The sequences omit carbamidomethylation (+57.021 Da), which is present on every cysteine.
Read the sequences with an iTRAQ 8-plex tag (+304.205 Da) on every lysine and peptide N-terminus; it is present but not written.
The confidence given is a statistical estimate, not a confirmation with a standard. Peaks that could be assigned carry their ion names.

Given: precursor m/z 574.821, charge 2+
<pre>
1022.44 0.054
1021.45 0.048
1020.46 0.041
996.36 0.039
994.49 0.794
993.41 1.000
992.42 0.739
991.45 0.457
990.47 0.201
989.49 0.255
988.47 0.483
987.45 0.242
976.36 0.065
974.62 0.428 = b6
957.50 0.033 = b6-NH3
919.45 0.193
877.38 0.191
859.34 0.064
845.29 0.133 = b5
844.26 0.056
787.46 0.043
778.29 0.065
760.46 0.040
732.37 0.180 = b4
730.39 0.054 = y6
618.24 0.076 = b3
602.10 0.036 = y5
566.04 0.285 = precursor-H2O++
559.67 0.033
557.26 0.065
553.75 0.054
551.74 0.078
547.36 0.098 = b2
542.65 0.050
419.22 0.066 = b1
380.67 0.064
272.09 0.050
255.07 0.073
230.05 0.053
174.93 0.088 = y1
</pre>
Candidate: NQANIER
Probability: 85%
Also possible: GSGANSVPR, 10%
PTMs: only the fixed ones
Formula: C40[13C]7H81N16[15N]O16
Calculated mass: 1147.6252 Da
Explained intensity: 21%
Bonds covered: 6 of 6
Observed mass: 1147.627 Da

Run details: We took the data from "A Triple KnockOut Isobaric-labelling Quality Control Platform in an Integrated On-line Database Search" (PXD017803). The sample under study is from Saccharomyces cerevisiae. Enzyme: trypsin. The spectra were recorded with CID fragmentation. Low-resolution MS/MS; allow 0.5 m/z on fragment masses.